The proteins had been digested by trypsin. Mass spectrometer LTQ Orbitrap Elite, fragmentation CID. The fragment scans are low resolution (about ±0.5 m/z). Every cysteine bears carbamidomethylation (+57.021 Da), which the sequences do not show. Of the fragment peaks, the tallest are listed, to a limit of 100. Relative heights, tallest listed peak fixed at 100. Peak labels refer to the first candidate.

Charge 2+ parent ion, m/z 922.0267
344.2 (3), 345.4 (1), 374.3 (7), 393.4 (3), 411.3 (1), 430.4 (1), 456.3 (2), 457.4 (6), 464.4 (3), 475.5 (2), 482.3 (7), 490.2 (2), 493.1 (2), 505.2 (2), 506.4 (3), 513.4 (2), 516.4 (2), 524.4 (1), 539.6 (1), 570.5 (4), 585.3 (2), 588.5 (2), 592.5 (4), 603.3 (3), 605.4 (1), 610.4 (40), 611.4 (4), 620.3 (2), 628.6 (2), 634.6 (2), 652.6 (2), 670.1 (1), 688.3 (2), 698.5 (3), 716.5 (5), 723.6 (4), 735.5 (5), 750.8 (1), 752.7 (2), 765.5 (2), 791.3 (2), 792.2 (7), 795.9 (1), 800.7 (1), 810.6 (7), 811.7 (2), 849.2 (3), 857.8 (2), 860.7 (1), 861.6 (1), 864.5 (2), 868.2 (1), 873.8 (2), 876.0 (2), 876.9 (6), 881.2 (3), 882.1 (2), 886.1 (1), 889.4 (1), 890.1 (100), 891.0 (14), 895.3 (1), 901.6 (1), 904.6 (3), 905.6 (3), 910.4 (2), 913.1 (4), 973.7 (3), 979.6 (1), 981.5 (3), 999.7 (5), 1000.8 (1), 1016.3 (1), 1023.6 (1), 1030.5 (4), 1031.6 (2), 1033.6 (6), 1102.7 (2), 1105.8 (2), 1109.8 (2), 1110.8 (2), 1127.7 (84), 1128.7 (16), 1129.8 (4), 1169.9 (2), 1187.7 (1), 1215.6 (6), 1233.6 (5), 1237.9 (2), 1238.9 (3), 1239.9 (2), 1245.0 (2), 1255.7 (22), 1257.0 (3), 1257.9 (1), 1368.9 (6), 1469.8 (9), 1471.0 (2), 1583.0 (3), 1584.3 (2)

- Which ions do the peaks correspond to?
  610.4 y5, 723.6 y6 +I, 810.6 y7 +S, 973.7 y8 +Y, 1127.7 y10 +PG, 1255.7 y11 +Q, 1368.9 y12 +L, 1469.8 y13 +T, 735.5 y13 2+, 1583.0 y14 +I, 792.2 y14 2+, 374.3 b3 +M[Oxidation]II, 588.5 b5 +TL, 716.5 b6 +Q, 1033.6 b9 +PGY, 1233.6 b11 +SI, 592.5 y5-H2O, 1109.8 y10-H2O, 457.4 b4-H2O, 570.5 b5-H2O, 698.5 b6-H2O, 1215.6 b11-H2O, 688.3 a6, 913.1 precursor-H2O 2+, 611.4 y5 13C, 811.7 y7 13C, 1110.8 y10-H2O 13C, 1128.7 y10 13C

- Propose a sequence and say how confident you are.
  M[Oxidation]IITLQPGYSIPPLRK
Probability correct: 99%

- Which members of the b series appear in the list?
  b3, b5, b6, b9 and b11.

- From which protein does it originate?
  Large ribosomal subunit protein uL23cz/uL23cy (rpl23-A, P61845), residues 75 to 90; the same sequence is also encoded elsewhere (other genes: 1).

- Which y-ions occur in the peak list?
  y5, y6, y7, y8, y10, y11, y12, y13 and y14.